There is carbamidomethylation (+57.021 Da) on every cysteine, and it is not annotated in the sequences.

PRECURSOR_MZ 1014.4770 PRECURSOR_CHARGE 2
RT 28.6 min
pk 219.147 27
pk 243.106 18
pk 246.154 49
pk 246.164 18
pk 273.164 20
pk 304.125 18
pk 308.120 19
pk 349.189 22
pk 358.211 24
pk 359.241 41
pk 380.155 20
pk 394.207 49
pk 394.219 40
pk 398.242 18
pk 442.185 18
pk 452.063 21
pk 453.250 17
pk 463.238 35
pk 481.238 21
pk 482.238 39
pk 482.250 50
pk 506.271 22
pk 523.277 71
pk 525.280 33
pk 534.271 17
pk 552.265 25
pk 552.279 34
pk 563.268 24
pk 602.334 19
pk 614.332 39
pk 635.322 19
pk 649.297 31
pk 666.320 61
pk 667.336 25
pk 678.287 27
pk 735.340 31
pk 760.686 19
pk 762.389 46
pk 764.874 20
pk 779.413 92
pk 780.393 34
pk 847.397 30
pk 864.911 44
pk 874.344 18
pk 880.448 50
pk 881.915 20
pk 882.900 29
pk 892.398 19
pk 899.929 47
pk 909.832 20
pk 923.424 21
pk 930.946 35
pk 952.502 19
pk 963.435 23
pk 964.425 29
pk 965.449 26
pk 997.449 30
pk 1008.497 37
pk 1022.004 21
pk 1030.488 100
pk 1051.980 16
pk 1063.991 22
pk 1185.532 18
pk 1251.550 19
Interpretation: VFFSANITADDPDEM(+15.99)IAR, 99%
Chemical formula: C88H134N22O31S
Explained intensity: 35%
Bonds covered: 11 of 17
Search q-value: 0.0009
Source protein: ribulose-bisphosphate carboxylase (rbcL, D9J1X1)
Neutral mass: 2026.939 Da
Residues the ladder does not order: V1-F3, A9-D11, P12-D13, A17-R18
Annotation: [(246.15, "y2"), (359.24, "y3"), (506.27, "y4"), (635.32, "y5"), (847.40, "y7"), (394.21, "b3"), (481.24, "b4"), (552.28, "b5"), (666.32, "b6"), (779.41, "b7"), (880.45, "b8"), (1185.53, "y11-CH4SO"), (882.90, "y16-NH3^2"), (463.24, "b4-H2O"), (534.27, "b5-H2O"), (649.30, "b6-NH3"), (762.39, "b7-NH3"), (219.15, "a2"), (453.25, "a4")]

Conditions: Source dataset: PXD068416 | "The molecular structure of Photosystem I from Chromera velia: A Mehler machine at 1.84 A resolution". Taxon: Chromera velia. Cryo-EM structural study of Photosystem I from the alga Chromera velia, which binds superoxide dismutases as subunits. Mass spectrometry of excised gel spots was used to identify proteins and examine N-glycosylation, including PNGase F deglycosylation of PsaS1. Sample conditions: extract: in-gel tryptic digest. The enzyme used for digestion was trypsin. Which instrument? timsTOF SCP.